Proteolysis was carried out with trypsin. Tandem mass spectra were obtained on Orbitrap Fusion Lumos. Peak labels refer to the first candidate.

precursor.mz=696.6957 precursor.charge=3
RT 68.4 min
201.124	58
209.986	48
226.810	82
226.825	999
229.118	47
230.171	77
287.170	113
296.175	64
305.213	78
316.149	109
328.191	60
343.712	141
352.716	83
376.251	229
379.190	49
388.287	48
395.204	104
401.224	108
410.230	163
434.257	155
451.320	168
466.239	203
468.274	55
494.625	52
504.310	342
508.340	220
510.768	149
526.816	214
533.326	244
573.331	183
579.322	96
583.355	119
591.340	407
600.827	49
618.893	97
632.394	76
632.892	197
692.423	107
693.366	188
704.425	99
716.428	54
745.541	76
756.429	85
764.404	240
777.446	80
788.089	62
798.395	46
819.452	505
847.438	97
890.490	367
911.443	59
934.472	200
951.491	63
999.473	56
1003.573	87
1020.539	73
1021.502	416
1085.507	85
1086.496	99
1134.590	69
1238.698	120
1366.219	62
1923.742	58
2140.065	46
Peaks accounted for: 395.204 y3 +GYR | 466.239 y4 +A | 579.322 y5 +I | 693.366 y6 +N | 764.404 y7 +A | 911.443 y8 +M(ox) | 1085.507 y10 +SS | 376.251 b1 +(tmtpro)-A | 504.310 b2 +Q | 591.340 b3 +S | 704.425 b4 +L | 819.452 b5 +D | 890.490 b6 +A | 1003.573 b7 +L | 847.438 y8-CH4SO | 934.472 y9-CH4SO | 1021.502 y10-CH4SO | 1134.590 y11-CH4SO | 573.331 b3-H2O | 316.149 int(SLD) | 305.213 whole tag
Peptide call: (tmtpro)-AQSLDALSSM(ox)ANIAGYR
Estimated probability: 0.99
Modifications: a TMTpro tag on the N-terminus and oxidation on M10
Formula: C82[13C]7H147N23[15N]2O30S
Calculated monoisotopic mass: 2087.0642 Da
Backbone bonds with an ion: 13 of 16
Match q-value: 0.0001
Residues whose order the peaks leave open: G15-R17